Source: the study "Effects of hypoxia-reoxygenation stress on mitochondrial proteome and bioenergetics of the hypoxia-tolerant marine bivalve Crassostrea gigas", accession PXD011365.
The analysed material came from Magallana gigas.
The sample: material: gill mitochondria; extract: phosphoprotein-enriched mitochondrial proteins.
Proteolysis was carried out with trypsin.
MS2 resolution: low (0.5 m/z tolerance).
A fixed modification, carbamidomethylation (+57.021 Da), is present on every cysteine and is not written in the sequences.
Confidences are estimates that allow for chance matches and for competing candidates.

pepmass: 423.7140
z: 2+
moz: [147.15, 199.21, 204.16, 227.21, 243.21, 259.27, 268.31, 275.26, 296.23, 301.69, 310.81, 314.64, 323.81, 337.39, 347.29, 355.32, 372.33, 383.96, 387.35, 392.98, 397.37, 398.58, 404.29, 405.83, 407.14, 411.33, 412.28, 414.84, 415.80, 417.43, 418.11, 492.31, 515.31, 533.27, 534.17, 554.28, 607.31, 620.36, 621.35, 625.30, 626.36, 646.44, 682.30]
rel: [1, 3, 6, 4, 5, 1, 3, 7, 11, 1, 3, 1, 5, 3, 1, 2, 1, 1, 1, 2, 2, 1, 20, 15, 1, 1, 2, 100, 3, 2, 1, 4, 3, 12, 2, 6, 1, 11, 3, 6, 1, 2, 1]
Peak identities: y2 at 204.16 | y3 at 275.26 | y4 at 404.29 | y5 at 533.27 | y6 at 646.44 | y6++ at 323.81 | y5-H2O at 515.31 | b3-H2O at 296.23 | b5-H2O at 554.28 | b6-H2O at 625.30 | p-H2O++ at 414.84 | y5 isotope at 534.17 | b6-H2O isotope at 626.36
Candidate: EALEEAGK, probability 99%
Mods: none
Formula: C35H59N9O15
Precursor error: +0.5 ppm
Cleavages seen: 5 of 7
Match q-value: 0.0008
Observed mass: 845.413 Da
Order not shown by the fragments: E1-A2, G7-K8